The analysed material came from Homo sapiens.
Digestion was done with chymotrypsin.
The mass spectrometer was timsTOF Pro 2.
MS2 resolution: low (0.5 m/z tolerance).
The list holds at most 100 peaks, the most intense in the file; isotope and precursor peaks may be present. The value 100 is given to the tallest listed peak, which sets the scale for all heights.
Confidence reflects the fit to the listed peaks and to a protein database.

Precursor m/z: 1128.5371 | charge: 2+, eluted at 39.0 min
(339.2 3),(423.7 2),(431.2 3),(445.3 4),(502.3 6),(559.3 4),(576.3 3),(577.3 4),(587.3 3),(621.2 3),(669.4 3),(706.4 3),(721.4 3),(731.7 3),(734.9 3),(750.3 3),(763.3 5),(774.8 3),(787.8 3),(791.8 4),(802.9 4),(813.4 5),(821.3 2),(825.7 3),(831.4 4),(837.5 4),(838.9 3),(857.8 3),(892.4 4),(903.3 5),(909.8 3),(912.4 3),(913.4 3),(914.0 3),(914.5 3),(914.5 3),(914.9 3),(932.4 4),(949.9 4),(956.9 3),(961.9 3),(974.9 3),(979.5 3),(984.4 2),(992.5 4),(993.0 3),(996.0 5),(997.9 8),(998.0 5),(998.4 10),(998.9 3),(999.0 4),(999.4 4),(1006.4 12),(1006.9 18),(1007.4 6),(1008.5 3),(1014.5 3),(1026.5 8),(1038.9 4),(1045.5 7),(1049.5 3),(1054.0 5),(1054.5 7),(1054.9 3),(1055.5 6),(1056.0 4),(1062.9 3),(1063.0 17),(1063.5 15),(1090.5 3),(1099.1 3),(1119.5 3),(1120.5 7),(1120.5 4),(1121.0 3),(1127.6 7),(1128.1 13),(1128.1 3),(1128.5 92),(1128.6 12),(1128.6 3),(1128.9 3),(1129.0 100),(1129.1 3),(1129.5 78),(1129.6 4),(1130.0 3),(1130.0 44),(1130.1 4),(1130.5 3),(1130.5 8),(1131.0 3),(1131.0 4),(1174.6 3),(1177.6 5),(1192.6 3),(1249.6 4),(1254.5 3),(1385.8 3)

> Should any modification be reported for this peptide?
No, there is none to report.

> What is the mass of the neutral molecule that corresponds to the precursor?
2255.060 Da, the result of (m/z minus 1.00728) times 2.

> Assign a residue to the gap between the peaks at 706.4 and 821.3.
The peaks are 114.9 apart, matching aspartate (D) with residue mass 115.0.

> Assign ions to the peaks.
559.3: y5 | 706.4: y6 | 821.3: y7 | 1177.6: y11 | 831.4: b8 | 932.4: b9 | 1192.6: b11 | 1249.6: b12 | 1006.4: b19++ | 1063.0: b20++ | 339.2: b3-H2O | 813.4: b8-H2O | 1174.6: b11-H2O | 1119.5: p-H2O++ | 1120.5: p-NH3++

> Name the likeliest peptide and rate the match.
EVKSTNGDTFLGGEDFDQALL - 0.99

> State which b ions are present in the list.
b8, b9, b11, b12, b19 and b20.

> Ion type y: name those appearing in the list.
y5, y6, y7 and y11.

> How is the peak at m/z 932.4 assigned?
The m/z 932.4 peak is b9, meaning the first 9 residues (EVKSTNGDT), charge 1+.

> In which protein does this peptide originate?
Stress-70 protein, mitochondrial (HSPA9, P38646), residues 263 to 283.